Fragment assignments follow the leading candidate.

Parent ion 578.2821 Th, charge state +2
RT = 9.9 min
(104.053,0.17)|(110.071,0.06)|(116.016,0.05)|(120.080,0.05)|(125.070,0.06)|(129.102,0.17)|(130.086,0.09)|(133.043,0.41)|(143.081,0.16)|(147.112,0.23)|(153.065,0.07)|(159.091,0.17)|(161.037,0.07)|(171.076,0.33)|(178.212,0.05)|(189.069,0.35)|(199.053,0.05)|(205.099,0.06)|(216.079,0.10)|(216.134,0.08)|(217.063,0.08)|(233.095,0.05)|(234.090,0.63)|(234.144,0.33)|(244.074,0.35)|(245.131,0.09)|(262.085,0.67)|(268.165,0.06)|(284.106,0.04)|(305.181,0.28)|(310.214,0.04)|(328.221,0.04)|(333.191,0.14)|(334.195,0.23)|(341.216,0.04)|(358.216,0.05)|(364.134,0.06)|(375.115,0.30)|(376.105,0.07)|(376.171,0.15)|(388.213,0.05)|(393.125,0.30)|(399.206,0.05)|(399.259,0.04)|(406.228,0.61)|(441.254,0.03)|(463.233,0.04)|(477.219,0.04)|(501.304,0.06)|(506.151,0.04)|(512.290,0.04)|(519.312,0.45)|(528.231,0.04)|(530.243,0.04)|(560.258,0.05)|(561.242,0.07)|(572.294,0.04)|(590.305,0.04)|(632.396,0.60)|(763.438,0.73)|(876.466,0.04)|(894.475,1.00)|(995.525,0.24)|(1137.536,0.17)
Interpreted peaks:
* 104.053 = imm(M)
* 129.102 = y1-H2O
* 130.086 = y1-NH3
* 133.043 = a1
* 147.112 = y1
* 205.099 = int TM-CO
* 216.134 = y2-H2O
* 233.095 = int TM
* 234.090 = a2
* 234.144 = y2
* 244.074 = b2-H2O
* 245.131 = int ML
* 262.085 = b2
* 305.181 = y3
* 310.214 = int LLT-H2O
* 328.221 = int LLT
* 358.216 = int MLL
* 364.134 = int TMM
* 375.115 = b3-H2O
* 376.171 = int MML
* 393.125 = b3
* 399.259 = int LLTA
* 406.228 = y4
* 477.219 = int TMML
* 501.304 = y5-H2O
* 506.151 = b4-H2O
* 519.312 = y5
* 632.396 = y6
* 763.438 = y7
* 876.466 = y8-H2O
* 894.475 = y8
* 995.525 = y9
Ranking: {"C(+57.02)TMMLLTASK": "99%"}
PTMs: carbamidomethylation on C1; Elemental formula: C47H86N12O15S3; Calculated mass: 1154.5498 Da; Error: -0.1 ppm; Share of listed intensity explained: 74%; Backbone bonds with an ion: 9 of 9; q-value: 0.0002; Precursor neutral mass: 1154.550 Da

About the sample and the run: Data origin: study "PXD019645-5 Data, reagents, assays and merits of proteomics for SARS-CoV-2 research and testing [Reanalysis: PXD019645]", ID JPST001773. Protease used: trypsin. Instrument of acquisition: Orbitrap Fusion Lumos.